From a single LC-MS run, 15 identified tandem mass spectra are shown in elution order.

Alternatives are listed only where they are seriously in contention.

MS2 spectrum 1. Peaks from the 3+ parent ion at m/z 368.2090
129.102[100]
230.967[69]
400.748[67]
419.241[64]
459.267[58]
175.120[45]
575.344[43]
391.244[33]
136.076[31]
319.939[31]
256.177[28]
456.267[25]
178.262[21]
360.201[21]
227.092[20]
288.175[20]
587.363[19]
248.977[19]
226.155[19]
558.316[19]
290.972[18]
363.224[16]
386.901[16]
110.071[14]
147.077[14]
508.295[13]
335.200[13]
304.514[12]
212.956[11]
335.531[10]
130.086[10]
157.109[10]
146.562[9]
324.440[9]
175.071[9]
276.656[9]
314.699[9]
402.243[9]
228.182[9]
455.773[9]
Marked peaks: 175.12 [y1 +R] | 575.34 [y4 +PFR] | 288.18 [y4++] | 400.75 [y6++ +PK] | 508.30 [y8++ +SQ] | 175.07 [b2 +SS] | 157.11 [y1-H2O] | 558.32 [y4-NH3] | 456.27 [y7-NH3++] | 147.08 [a2]
Best candidate: SSQPKPFRR
Reliability: very strong
Modifications: none
Precursor error: +0.8 ppm
Intensity explained: 27%
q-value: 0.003
Observed mass: 1101.605 Da

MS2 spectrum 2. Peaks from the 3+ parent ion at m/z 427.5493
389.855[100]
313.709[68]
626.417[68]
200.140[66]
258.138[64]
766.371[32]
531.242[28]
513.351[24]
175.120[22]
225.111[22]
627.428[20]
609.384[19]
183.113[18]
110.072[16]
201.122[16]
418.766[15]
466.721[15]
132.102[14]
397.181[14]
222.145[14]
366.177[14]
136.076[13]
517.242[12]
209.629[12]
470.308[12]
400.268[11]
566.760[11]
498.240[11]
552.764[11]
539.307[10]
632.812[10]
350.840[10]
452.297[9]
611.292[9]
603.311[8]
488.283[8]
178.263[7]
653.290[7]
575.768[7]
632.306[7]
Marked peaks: 132.10 [y1 +L] | 488.28 [y4 +REA] | 603.31 [y5 +D] | 766.37 [y6 +Y] | 258.14 [b4++] | 397.18 [b6++ +YD] | 498.24 [b4-NH3] | 466.72 [b7-NH3++] | 531.24 [b8-NH3++] | 566.76 [b9-NH3++] | 136.08 [Y immonium]
Best candidate: RRSDYDREAL
Reliability: strong
Modifications: none
Precursor error: -0.7 ppm
Intensity explained: 26%
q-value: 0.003
Observed mass: 1279.626 Da

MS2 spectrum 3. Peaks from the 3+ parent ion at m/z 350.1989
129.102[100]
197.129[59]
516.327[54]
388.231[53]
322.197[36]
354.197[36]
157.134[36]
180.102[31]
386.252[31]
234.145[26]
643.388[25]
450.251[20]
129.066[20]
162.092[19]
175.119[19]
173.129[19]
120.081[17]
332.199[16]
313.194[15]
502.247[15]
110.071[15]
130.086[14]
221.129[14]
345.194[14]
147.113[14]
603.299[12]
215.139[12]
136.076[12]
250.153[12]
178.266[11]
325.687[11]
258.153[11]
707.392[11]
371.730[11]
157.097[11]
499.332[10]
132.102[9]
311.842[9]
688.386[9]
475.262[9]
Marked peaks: 175.12 [y1 +R] | 450.25 [y3 +KM[+15.9949]] | 325.69 [y5++ +SI] | 707.39 [y6 +G] | 354.20 [y6++] | 386.25 [y3-CH4SO] | 643.39 [y6-CH4SO] | 322.20 [y6-CH4SO++] | 345.19 [y6-H2O++] | 215.14 [a2]
Best candidate: EIVGSIKM[+15.9949]R
Reliability: strong
Modifications: oxidation on M8
Precursor error: +0.2 ppm
Intensity explained: 25%
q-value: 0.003
Observed mass: 1047.575 Da

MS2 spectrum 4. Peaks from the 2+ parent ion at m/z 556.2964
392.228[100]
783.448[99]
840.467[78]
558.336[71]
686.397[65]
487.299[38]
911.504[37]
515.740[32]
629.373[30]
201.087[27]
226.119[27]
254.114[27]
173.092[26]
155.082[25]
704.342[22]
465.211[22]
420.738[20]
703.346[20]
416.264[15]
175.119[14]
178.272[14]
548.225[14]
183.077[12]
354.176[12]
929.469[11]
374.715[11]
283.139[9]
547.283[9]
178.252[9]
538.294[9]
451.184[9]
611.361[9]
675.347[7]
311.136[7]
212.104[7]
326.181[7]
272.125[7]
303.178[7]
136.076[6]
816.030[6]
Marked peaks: 175.12 [y1 +R] | 303.18 [y2 +Q] | 416.26 [y3 +L] | 487.30 [y4 +A] | 558.34 [y5 +A] | 629.37 [y6 +A] | 686.40 [y7 +G] | 783.45 [y8 +P] | 392.23 [y8++] | 840.47 [y9 +G] | 420.74 [y9++] | 911.50 [y10 +A] | 201.09 [b2 +EA] | 272.13 [b3 +A] | 183.08 [b2-H2O] | 254.11 [b3-H2O] | 311.14 [b4-H2O] | 465.21 [b6-H2O] | 173.09 [a2] | 155.08 [int(GP)] | 212.10 [int(GPG)] | 226.12 [int(AGP)] | 283.14 [int(AGPG)]
Best candidate: EAAGPGAAALQR
Reliability: very strong
Modifications: none
Precursor error: +0.1 ppm
Intensity explained: 79%
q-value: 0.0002
Observed mass: 1110.578 Da

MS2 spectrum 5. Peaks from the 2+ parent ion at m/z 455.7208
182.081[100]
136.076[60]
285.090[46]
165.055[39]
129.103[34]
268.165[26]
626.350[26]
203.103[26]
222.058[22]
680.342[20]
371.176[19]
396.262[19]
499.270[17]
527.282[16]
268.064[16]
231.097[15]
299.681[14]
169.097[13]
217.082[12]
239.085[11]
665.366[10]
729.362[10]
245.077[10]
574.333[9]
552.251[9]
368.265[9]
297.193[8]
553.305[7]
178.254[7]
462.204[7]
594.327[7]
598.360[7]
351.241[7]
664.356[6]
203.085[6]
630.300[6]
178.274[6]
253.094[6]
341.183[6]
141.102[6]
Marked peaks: 182.08 [y1 +Y] | 285.09 [y2 +C] | 552.25 [y5 +PAV] | 680.34 [y6 +K] | 231.10 [b2 +TE] | 527.28 [b5 +KPA] | 626.35 [b6 +V] | 729.36 [b7 +C] | 341.18 [b3-H2O] | 203.10 [a2] | 141.10 [int(PA-CO)] | 169.10 [int(PA)] | 203.09 [int(VC)] | 268.17 [int(PAV)] | 297.19 [int(KPA)] | 371.18 [int(PAVC)] | 396.26 [int(KPAV)] | 136.08 [Y immonium]
Best candidate: TEKPAVCY
Reliability: very strong
Modifications: none
Precursor error: +0.5 ppm
Intensity explained: 62%
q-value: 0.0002
Observed mass: 909.427 Da

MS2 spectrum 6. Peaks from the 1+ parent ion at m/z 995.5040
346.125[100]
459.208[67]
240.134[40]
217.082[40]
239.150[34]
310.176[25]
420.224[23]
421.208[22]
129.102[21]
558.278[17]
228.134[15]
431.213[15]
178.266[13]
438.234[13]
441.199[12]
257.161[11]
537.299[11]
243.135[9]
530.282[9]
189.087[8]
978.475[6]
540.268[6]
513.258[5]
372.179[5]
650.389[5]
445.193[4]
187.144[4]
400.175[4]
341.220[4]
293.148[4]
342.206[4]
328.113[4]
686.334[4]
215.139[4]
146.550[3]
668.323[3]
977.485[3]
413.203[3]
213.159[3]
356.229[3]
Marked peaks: 310.18 [y2 +KY] | 438.23 [y3 +Q] | 537.30 [y4 +V] | 650.39 [y5 +L] | 217.08 [b2 +SE] | 346.13 [b3 +E] | 459.21 [b4 +L] | 558.28 [b5 +V] | 686.33 [b6 +Q] | 420.22 [y3-H2O] | 441.20 [b4-H2O] | 540.27 [b5-H2O] | 668.32 [b6-H2O] | 189.09 [a2] | 431.21 [a4] | 530.28 [a5] | 977.49 [precursor-H2O] | 978.48 [precursor-NH3] | 213.16 [int(LV)] | 215.14 [int(EL-CO)] | 228.13 [int(VQ)] | 243.14 [int(EL)] | 257.16 [int(QK)] | 341.22 [int(LVQ)] | 356.23 [int(VQK)] | 372.18 [int(EEL)]
Best candidate: SEELVQKY
Reliability: very strong
Modifications: none
Precursor error: -0.4 ppm
Intensity explained: 72%
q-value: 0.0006
Observed mass: 994.497 Da

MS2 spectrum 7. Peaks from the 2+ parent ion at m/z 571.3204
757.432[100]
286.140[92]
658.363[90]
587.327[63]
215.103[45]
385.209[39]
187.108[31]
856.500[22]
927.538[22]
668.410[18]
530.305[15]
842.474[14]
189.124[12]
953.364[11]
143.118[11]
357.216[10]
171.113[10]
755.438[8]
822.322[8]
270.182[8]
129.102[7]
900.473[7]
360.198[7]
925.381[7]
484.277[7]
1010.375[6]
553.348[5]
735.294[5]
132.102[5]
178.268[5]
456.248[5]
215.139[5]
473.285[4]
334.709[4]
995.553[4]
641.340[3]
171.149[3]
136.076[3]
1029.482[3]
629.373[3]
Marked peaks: 360.20 [y3 +GRQ] | 473.29 [y4 +L] | 530.31 [y5 +G] | 587.33 [y6 +G] | 658.36 [y7 +A] | 757.43 [y8 +V] | 856.50 [y9 +V] | 927.54 [y10 +A] | 215.10 [b2 +DV] | 286.14 [b3 +A] | 385.21 [b4 +V] | 484.28 [b5 +V] | 641.34 [y7-NH3] | 187.11 [a2] | 357.22 [a4] | 143.12 [int(VA-CO)] | 171.11 [int(VA)] | 270.18 [int(VAV)]
Best candidate: DVAVVAGGLGRQ
Reliability: very strong
Modifications: none
Precursor error: +1.0 ppm
Intensity explained: 79%
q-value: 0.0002
Observed mass: 1140.626 Da

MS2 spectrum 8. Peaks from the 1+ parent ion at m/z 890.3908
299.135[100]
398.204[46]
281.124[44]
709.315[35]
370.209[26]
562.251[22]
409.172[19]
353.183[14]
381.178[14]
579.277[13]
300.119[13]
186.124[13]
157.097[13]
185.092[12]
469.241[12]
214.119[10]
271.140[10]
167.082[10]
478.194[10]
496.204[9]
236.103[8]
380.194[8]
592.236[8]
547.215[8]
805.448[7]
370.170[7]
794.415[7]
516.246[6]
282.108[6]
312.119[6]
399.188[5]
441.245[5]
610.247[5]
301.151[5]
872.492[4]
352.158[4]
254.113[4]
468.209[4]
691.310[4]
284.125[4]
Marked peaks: 579.28 [y5] | 312.12 [b3 +[-17.0265]-QEA] | 409.17 [b4 +P] | 496.20 [b5 +S] | 610.25 [b6 +N] | 709.32 [b7 +V] | 562.25 [y5-NH3] | 478.19 [b5-H2O] | 592.24 [b6-H2O] | 691.31 [b7-H2O] | 284.13 [a3] | 381.18 [a4] | 468.21 [a5] | 281.12 [int(PSN-H2O)] | 299.14 [int(PSN)] | 301.15 [int(SNV)] | 370.17 [int(APSN)] | 398.20 [int(PSNV)]
Best candidate: [-17.0265]-QEAPSNVY
Reliability: very strong
Modifications: cyclisation to pyroglutamate on the N-terminus
Precursor error: +2.0 ppm
Intensity explained: 63%
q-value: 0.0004
Observed mass: 889.384 Da

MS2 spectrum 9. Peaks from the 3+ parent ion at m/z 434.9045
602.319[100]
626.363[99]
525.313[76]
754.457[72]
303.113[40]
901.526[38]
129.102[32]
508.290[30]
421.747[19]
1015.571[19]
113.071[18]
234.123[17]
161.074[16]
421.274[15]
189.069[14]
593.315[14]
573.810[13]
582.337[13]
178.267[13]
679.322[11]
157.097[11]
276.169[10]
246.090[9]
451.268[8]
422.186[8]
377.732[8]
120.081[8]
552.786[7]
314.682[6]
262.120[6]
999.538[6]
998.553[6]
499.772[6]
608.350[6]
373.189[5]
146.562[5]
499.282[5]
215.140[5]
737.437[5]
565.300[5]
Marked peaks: 215.14 [y2 +PV] | 525.31 [y5 +PRG] | 626.36 [y6 +T] | 754.46 [y7 +K] | 377.73 [y7++] | 901.53 [y8 +F] | 451.27 [y8++] | 1015.57 [y9 +N] | 508.29 [y9++] | 573.81 [y10++ +M] | 602.32 [y11++ +G] | 157.10 [b2 +VG] | 593.32 [b11++] | 608.35 [y6-H2O] | 737.44 [y7-NH3] | 998.55 [y9-NH3] | 499.28 [y9-H2O++] | 499.77 [y9-NH3++] | 565.30 [y10-NH3++] | 129.10 [a2] | 161.07 [int(GM-CO)] | 189.07 [int(GM)] | 234.12 [int(NF-CO)] | 246.09 [int(MN)] | 262.12 [int(NF)] | 276.17 [int(FK)] | 303.11 [int(GMN)] | 120.08 [F immonium]
Best candidate: VGMNFKTPRGPV
Reliability: very strong
Modifications: none
Precursor error: +0.2 ppm
Intensity explained: 84%
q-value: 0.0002
Observed mass: 1301.692 Da

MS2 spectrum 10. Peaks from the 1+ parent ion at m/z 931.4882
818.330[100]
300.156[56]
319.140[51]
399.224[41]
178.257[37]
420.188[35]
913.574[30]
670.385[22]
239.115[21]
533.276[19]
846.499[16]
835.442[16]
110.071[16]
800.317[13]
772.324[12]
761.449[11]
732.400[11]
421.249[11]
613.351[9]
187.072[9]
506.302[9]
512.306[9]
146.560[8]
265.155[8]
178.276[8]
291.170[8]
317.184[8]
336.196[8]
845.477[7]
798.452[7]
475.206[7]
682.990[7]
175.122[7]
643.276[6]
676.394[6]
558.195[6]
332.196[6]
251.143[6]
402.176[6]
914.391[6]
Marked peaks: 319.14 [y2 +HY] | 420.19 [y3 +T] | 533.28 [y4 +I] | 187.07 [b2 +DA] | 300.16 [b3 +L] | 399.22 [b4 +V] | 512.31 [b5 +I] | 613.35 [b6 +T] | 402.18 [y3-H2O] | 798.45 [y7-H2O] | 732.40 [b7-H2O] | 110.07 [H immonium]
Best candidate: DALVITHY
Reliability: very strong
Modifications: none
Precursor error: -0.2 ppm
Intensity explained: 40%
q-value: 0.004
Observed mass: 930.481 Da

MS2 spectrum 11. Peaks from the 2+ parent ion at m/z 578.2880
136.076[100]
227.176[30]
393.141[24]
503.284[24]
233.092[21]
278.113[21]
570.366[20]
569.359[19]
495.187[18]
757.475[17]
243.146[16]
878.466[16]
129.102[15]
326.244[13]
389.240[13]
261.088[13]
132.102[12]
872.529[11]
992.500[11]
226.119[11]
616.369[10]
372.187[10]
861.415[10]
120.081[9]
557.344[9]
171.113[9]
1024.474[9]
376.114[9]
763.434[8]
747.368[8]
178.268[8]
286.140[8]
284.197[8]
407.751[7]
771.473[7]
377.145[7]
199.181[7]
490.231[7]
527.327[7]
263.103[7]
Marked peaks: 132.10 [y1 +L] | 389.24 [y3 +KE] | 503.28 [y4 +N] | 616.37 [y5 +I] | 763.43 [y6 +F] | 878.47 [y7 +D] | 992.50 [y8 +N] | 278.11 [b2 +YN] | 393.14 [b3 +D] | 1024.47 [b8] | 261.09 [b2-NH3] | 376.11 [b3-NH3] | 243.15 [int(NK)] | 263.10 [int(DF)] | 372.19 [int(NKE)] | 377.15 [int(NDF)] | 490.23 [int(NDFI)] | 120.08 [F immonium] | 136.08 [Y immonium]
Best candidate: YNDFINKEL
Reliability: very strong
Modifications: none
Precursor error: +0.6 ppm
Intensity explained: 55%
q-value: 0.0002
Observed mass: 1154.561 Da

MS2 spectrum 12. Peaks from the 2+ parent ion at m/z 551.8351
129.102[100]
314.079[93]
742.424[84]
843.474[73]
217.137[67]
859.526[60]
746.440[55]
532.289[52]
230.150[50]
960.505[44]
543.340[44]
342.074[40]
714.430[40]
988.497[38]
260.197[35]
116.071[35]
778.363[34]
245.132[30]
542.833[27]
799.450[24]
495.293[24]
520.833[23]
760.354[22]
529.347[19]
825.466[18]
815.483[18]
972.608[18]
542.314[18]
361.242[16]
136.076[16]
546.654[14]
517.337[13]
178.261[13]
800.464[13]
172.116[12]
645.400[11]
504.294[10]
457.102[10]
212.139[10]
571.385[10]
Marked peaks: 260.20 [y2 +KL] | 361.24 [y3 +T] | 571.39 [y5 +PI] | 532.29 [b4] | 742.42 [b6 +PI] | 843.47 [b7 +T] | 825.47 [b7-H2O] | 504.29 [a4] | 714.43 [a6] | 815.48 [a7] | 542.83 [precursor-H2O++]
Best candidate: DRFIPITKL
Reliability: strong
Modifications: none
Precursor error: +0.9 ppm
Intensity explained: 29%
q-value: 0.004
Observed mass: 1101.656 Da

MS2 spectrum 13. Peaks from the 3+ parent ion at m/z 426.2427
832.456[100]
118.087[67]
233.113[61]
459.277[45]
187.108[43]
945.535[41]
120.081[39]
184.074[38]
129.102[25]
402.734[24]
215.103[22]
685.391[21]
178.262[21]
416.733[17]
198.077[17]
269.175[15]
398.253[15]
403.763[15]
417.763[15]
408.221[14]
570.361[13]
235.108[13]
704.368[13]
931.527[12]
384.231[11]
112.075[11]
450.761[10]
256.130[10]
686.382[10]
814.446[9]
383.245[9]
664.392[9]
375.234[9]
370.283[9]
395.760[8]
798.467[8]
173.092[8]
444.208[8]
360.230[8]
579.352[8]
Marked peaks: 118.09 [y1 +V] | 233.11 [y2 +D] | 370.28 [b3 +KLK] | 570.36 [b5 +AE] | 685.39 [b6 +D] | 832.46 [b7 +F] | 416.73 [b7++] | 945.54 [b8 +I] | 215.10 [y2-H2O] | 814.45 [b7-H2O] | 408.22 [b7-NH3++] | 360.23 [int(FIV)] | 444.21 [int(KAED)] | 120.08 [F immonium]
Best candidate: KLKAEDFIVDV
Reliability: very strong
Modifications: none
Precursor error: -0.9 ppm
Intensity explained: 51%
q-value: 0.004
Observed mass: 1275.706 Da

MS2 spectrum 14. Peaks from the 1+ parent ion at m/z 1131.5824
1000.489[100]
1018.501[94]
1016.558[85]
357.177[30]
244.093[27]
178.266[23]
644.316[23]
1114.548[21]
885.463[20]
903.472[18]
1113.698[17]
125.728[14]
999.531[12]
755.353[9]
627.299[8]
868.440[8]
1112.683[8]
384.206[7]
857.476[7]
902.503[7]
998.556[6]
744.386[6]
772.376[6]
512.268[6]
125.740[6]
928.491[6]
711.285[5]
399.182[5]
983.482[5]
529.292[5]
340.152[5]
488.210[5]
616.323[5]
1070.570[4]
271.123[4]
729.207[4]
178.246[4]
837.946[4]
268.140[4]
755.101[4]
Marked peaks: 1016.56 [y8] | 244.09 [b2 +DQ] | 357.18 [b3 +L] | 644.32 [b5 +MR] | 772.38 [b6 +Q] | 885.46 [b7 +L] | 1000.49 [b8 +D] | 998.56 [y8-H2O] | 999.53 [y8-NH3] | 627.30 [b5-NH3] | 755.35 [b6-NH3] | 868.44 [b7-NH3] | 616.32 [a5] | 744.39 [a6] | 1114.55 [precursor-NH3] | 529.29 [int(QLMR)]
Best candidate: DQLMRQLDL
Reliability: very strong
Modifications: none
Precursor error: -0.2 ppm
Intensity explained: 58%
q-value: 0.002
Observed mass: 1130.575 Da

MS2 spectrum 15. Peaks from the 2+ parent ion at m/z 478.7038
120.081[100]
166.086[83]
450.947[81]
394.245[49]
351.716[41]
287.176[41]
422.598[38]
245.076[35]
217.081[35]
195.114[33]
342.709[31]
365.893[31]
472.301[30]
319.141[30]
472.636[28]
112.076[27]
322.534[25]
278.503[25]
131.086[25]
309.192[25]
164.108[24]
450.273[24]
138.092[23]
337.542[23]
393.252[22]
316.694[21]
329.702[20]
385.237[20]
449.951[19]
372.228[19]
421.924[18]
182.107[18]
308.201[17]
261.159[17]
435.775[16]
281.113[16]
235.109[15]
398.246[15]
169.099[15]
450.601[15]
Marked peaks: 166.09 [y1 +F] | 281.11 [y2 +D] | 245.08 [b2 +DE] | 217.08 [a2] | 319.14 [int(FGN)] | 120.08 [F immonium]
Best candidate: DEFGNLDF
Reliability: strong
Modifications: none
Precursor error: +0.8 ppm
Intensity explained: 25%
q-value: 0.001
Observed mass: 955.393 Da

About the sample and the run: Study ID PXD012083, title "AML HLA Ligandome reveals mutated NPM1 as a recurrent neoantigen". Species sampled: Homo sapiens. Recorded for this sample: clinical group: acute myeloid leukemia; extract: HLA-bound peptides (immunoprecipitation). Data were acquired on peptides that had not been treated with a protease. MS2 fragmentation method: HCD.